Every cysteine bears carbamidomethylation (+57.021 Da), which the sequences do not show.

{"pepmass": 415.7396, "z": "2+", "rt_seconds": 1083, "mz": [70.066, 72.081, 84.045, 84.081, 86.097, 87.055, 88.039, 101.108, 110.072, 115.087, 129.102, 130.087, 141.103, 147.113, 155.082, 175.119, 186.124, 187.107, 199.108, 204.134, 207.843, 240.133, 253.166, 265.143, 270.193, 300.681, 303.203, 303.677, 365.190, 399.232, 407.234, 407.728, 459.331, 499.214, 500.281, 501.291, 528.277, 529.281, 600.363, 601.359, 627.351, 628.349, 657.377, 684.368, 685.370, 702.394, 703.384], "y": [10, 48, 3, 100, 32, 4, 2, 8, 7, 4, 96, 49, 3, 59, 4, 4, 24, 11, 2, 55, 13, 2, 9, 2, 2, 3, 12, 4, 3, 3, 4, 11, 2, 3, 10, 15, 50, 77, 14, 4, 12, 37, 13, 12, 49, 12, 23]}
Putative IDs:
1) LREEVGK 0.95
Monoisotopic mass: 829.4658 Da; Error: -1.3 ppm; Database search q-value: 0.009; Observed mass: 829.465 Da; Residues the ladder does not order: L1-R2
Peak identities: {"y1 +K": 147.113, "y2 +G": 204.134, "y3 +V": 303.203, "b2 +LR": 270.193, "b3 +E": 399.232, "b4 +E": 528.277, "b5 +V": 627.351, "b6 +G": 684.368, "y1-H2O": 129.102, "y1-NH3": 130.087, "y2-H2O": 186.124, "y2-NH3": 187.107, "b2-NH3": 253.166, "a4": 500.281, "imm(V)": 72.081, "imm(E-H2O)": 84.045, "imm(K-NH3)": 84.081, "imm(L/I)": 86.097, "imm(K)": 101.108}

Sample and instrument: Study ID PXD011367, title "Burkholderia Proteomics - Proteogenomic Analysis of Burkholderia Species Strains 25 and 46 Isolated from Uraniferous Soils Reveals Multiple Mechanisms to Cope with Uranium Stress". Sample species: Burkholderia sp. H5.7(2011). Sample details: strain: SRS-46; genome: SAMN08567954; material: cells; treatment: uranyl nitrate; dose: 1000 µM uranium; time: 1 day; medium: 4 M medium with 0.04% yeast extract. The sample was digested using trypsin. Run on Q Exactive.